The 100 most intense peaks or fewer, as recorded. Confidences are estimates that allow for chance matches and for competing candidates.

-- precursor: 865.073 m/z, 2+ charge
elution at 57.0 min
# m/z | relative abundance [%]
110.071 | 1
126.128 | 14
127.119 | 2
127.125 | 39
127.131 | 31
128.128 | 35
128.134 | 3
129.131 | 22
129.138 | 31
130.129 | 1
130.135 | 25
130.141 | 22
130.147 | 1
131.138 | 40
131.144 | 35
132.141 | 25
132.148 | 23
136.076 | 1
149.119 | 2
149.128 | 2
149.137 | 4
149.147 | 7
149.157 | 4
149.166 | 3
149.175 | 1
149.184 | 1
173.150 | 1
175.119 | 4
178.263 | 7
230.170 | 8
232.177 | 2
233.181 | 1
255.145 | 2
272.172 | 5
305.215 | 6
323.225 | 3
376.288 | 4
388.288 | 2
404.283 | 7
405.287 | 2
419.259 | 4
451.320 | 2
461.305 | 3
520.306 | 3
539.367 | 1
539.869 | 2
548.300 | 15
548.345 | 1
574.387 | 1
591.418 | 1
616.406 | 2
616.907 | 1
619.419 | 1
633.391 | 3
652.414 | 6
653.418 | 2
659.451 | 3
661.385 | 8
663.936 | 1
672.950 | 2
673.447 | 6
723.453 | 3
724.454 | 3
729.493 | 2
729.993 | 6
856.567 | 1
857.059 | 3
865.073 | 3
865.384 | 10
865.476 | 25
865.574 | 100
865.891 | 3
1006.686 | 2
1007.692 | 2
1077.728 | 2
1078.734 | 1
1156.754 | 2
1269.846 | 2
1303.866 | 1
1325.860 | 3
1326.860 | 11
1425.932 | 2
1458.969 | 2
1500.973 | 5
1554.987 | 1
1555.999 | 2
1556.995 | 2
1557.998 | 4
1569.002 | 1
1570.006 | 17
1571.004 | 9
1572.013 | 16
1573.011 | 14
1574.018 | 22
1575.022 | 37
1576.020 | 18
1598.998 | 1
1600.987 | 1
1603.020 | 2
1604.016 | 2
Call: [+304.2071]-VGLK[+304.2071]APGIIPR
Chance of being right: 99%
Modifications: a TMTpro tag on the N-terminus and a TMTpro tag on K4
Calculated mass: 1728.1271 Da
Bonds covered: 9 of 10
Protein: ATP synthase F(1) complex subunit alpha, mitochondrial (Atp5f1a, Q03265)
Organism: Mus musculus
Residues the ladder does not order: P6-G7
Peak assignments:
ion	m/z
reporter	126.128
reporter	127.119
reporter	127.125
reporter	127.131
reporter	128.128
reporter	128.134
reporter	129.131
reporter	129.138
reporter	130.129
reporter	130.135
reporter	130.141
reporter	130.147
reporter	131.138
reporter	131.144
reporter	132.141
reporter	132.148
y1	175.119
y2-NH3	255.145
y2	272.172
tag ion	305.215
a1	376.288
b1	404.283
b1 isotope	405.287
b2	461.305
b5++	539.367
b3	574.387
b7++	616.406
b7++ isotope	616.907
y6	652.414
y6 isotope	653.418
b8-H2O++	663.936
b8++	672.950
y7	723.453
y7 isotope	724.454
b9++	729.493
parent-NH3++	856.567
parent++	865.073
b4	1006.686
b4 isotope	1007.692
b5	1077.728
b5 isotope	1078.734
y10	1325.860
b8-H2O	1326.860

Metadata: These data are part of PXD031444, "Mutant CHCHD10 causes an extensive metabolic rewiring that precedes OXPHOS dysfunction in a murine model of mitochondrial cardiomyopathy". The sample was sourced from Mus musculus. Sample conditions: material: heart. Digest: trypsin. Precursors were fragmented using HCD; instrument: Orbitrap Fusion Lumos.